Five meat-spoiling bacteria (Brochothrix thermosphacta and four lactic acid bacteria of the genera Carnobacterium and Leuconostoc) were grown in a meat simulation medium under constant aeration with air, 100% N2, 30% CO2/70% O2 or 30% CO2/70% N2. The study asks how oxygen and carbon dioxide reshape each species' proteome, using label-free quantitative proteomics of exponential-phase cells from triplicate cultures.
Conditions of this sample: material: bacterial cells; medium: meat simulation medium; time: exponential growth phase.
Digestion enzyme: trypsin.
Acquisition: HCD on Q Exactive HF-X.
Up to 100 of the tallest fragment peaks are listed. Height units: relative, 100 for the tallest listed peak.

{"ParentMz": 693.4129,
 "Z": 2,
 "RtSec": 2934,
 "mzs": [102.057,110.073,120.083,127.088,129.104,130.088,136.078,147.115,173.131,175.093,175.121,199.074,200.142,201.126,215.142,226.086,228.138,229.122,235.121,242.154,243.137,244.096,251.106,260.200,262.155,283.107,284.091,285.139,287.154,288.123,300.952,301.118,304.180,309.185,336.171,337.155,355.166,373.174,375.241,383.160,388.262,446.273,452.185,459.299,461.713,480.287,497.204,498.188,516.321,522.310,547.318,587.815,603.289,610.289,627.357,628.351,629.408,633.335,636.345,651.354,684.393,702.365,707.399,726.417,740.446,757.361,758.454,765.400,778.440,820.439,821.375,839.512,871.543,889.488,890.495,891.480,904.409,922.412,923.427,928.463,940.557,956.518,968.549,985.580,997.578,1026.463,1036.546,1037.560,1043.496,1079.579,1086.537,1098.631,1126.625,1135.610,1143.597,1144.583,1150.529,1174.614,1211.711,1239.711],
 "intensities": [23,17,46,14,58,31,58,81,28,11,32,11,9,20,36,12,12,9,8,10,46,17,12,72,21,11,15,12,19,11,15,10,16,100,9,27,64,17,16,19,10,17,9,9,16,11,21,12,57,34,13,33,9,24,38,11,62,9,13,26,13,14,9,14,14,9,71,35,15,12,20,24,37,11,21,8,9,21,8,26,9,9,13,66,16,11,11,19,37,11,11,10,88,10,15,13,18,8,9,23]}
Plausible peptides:
- IREIDVLTGEIK, probability 99%
Chemical formula: C61H108N16O20; Precursor error: +13.5 ppm; Cleavages seen: 7 of 11; Organism: Carnobacterium maltaromaticum; Measured neutral mass: 1384.811 Da
Assigned peaks: 102.057 is Imm-E; 129.104 is y1-18; 130.088 is y1-17; 147.115 is y1; 260.200 is y2; 446.273 is y4; 547.318 is y5; 627.357 is b5; 628.351 is y11-17^2+; 726.417 is b6; 839.512 is b7; 940.557 is b8; 997.578 is b9; 1098.631 is y10-18; 1126.625 is b10; 1211.711 is a11; 1239.711 is b11
Probable co-eluting peptide: FRPM(ox)TGDTLDYNEFISR (3+, m/z 693.34): 175.121 is y1; 262.155 is y2; 304.180 is b2; 375.241 is y3; 522.310 is y4; 651.354 is y5; 765.400 is y6; 821.375 is b7; 928.463 is y7; 1043.496 is y8; 1150.529 is b10